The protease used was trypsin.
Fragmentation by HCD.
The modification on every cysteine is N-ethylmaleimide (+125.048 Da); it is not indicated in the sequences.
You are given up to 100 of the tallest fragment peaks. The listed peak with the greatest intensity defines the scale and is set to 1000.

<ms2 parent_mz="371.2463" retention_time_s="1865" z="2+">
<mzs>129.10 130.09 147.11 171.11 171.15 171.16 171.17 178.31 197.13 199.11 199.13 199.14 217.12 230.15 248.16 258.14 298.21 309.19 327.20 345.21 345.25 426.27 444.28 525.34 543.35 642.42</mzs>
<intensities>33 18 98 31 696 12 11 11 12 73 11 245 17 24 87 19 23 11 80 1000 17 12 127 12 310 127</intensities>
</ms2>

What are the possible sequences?
1. VVVVPTK: near certain, 99%

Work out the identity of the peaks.
129.10: y1-H2O
130.09: y1-NH3
147.11: y1
171.11: int(PT-CO)
171.15: a2
197.13: int(VP)
199.11: int(PT)
199.14: b2
230.15: y2-H2O
248.16: y2
298.21: b3
327.20: y3-H2O
345.21: y3
426.27: y4-H2O
444.28: y4
525.34: y5-H2O
543.35: y5
642.42: y6

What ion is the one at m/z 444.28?
The identity of the m/z 444.28 peak is y4: the last 4 residues (VPTK), charge 1+.

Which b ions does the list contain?
b2 and b3.